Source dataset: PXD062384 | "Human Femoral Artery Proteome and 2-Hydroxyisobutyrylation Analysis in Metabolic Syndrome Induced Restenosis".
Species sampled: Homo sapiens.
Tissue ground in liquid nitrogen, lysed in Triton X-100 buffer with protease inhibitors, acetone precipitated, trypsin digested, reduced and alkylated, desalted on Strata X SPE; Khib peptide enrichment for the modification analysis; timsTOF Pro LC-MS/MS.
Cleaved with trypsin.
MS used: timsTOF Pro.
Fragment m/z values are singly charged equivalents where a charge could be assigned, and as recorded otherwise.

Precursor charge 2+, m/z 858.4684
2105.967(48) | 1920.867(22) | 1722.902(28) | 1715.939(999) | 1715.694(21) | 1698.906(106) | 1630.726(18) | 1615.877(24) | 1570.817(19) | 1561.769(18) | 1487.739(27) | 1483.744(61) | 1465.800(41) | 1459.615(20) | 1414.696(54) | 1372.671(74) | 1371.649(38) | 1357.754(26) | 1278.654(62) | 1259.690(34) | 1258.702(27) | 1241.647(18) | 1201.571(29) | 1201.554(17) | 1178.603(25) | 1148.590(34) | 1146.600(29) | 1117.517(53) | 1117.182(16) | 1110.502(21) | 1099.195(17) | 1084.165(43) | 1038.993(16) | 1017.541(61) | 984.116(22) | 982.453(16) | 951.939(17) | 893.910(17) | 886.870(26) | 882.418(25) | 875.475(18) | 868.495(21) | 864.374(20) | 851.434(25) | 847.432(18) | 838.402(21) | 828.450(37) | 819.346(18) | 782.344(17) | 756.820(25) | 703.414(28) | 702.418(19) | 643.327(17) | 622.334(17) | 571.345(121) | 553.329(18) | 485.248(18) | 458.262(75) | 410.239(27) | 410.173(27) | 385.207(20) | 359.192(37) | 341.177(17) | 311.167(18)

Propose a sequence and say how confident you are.
  TKEVIQEWNLTNIK - 99%

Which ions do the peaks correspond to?
359.192 → b3+
458.262 → b4+
571.345 → b5+
702.418 → y6+
828.450 → b7+
1017.541 → y8+
1241.647 → b10+
1357.754 → y11+
1715.939 → prec+

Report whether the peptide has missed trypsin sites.
1 found, after K2.

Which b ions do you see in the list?
b3, b4, b5, b7 and b10.